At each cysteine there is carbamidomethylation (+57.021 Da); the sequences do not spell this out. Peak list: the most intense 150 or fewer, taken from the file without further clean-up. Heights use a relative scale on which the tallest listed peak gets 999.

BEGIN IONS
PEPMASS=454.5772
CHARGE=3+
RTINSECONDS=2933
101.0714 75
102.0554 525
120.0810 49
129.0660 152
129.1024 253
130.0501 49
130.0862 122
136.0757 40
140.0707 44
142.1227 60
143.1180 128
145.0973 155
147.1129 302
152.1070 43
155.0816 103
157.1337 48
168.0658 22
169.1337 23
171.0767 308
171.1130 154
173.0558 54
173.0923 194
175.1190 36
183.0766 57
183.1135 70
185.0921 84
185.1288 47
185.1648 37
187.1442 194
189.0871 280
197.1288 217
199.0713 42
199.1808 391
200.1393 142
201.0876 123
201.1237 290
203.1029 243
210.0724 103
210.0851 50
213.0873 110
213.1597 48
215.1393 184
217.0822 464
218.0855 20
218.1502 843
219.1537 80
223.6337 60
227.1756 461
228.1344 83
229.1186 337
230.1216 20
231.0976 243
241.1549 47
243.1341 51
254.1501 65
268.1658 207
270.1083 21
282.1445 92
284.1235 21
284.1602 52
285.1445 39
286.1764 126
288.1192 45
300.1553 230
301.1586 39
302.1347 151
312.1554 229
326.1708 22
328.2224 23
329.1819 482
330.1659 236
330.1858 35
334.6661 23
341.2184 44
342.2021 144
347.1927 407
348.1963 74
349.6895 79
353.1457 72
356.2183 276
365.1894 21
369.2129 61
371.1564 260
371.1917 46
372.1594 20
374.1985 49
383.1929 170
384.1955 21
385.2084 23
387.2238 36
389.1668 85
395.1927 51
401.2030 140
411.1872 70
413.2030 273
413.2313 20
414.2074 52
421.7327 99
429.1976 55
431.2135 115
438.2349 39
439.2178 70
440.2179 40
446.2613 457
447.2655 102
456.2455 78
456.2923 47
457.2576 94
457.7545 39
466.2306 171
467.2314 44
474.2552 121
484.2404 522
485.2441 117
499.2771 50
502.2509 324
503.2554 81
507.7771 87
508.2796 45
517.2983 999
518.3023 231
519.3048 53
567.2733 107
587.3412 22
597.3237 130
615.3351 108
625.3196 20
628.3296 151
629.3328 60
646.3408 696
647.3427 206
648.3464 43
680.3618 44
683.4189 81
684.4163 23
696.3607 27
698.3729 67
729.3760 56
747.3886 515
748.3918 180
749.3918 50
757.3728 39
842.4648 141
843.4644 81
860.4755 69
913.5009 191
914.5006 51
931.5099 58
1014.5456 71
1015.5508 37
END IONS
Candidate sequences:
1) TDLTALTEAVEAK [99%]
Elemental formula: C58H100N14O23
Precursor mass error: +0.9 ppm
Matched intensity: 76%
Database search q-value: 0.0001
Protein: Putative thylakoid lumen peptidyl-prolyl cis-trans isomerase sll0408 (sll0408, Q55118)
Residues: 135-147
Species: Synechocystis sp.
Neutral mass: 1360.710 Da
Order not fixed by the main ion series: T1-D2
Matched peaks:
imm(E): 102.0554
y1-H2O: 129.1024
y1-NH3: 130.0862
int. AV-CO: 143.1180
int. TA-CO: 145.0973
y1: 147.1129
int. TA-H2O: 155.0816
int. AL-CO: 157.1337
int. AV: 171.1130
int. TA: 173.0923
int. EA-H2O: 183.0766
int. AL: 185.1288
int. LT-CO: 187.1442
a2: 189.0871
int. LT-H2O: 197.1288
b2-H2O: 199.0713
y2-H2O: 200.1393
int. EA: 201.0876
y2-NH3: 201.1237
int. TE-CO: 203.1029
int. TE-H2O: 213.0873
int. LT: 215.1393
b2: 217.0822
b2 13C: 218.0855
y2: 218.1502
y2 13C: 219.1537
y4²⁺: 223.6337
int. DL: 229.1186
int. DL 13C: 230.1216
int. TE: 231.0976
int. LTA-H2O: 268.1658
int. EAV-H2O: 282.1445
int. TEA-H2O: 284.1235
int. LTA: 286.1764
int. EAV: 300.1553
int. EAV 13C: 301.1586
int. TEA: 302.1347
b3-H2O: 312.1554
y3-H2O: 329.1819
b3: 330.1659
y3-H2O 13C: 330.1858
y3: 347.1927
y3 13C: 348.1963
y7-H2O²⁺: 365.1894
int. AVEA: 371.1917
y7²⁺: 374.1985
int. TALT: 387.2238
int. DLTA: 401.2030
b4-H2O: 413.2030
b4-H2O 13C: 414.2074
y8-H2O²⁺: 421.7327
int. EAVE: 429.1976
b4: 431.2135
y4: 446.2613
y4 13C: 447.2655
y9-H2O²⁺: 457.2576
a5: 474.2552
b5-H2O: 484.2404
b5-H2O 13C: 485.2441
b5: 502.2509
b5 13C: 503.2554
y10-H2O²⁺: 507.7771
y10-H2O²⁺ 13C: 508.2796
y5: 517.2983
y5 13C: 518.3023
y5 13C2: 519.3048
a6: 587.3412
b6-H2O: 597.3237
b6: 615.3351
y6-H2O: 628.3296
y6-H2O 13C: 629.3328
y6: 646.3408
y6 13C: 647.3427
y6 13C2: 648.3464
b7-H2O: 698.3729
y7-H2O: 729.3760
y7: 747.3886
y7 13C: 748.3918
y7 13C2: 749.3918
y8-H2O: 842.4648
y8-H2O 13C: 843.4644
y8: 860.4755
y9-H2O: 913.5009
y9-H2O 13C: 914.5006
y9: 931.5099
y10-H2O: 1014.5456
y10-H2O 13C: 1015.5508

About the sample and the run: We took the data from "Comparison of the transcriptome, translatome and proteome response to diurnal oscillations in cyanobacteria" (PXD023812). Origin (species): Synechocystis sp. PCC 6803 substr. GT-I. The sample: strain: PCC 6803 substrain GT-I; material: cells; medium: BG-11; setting: turbidostat photobioreactor, artificial day-night light regime, 7% CO2. The sample was digested using trypsin. The spectra come from Q Exactive HF, and fragmentation was by HCD.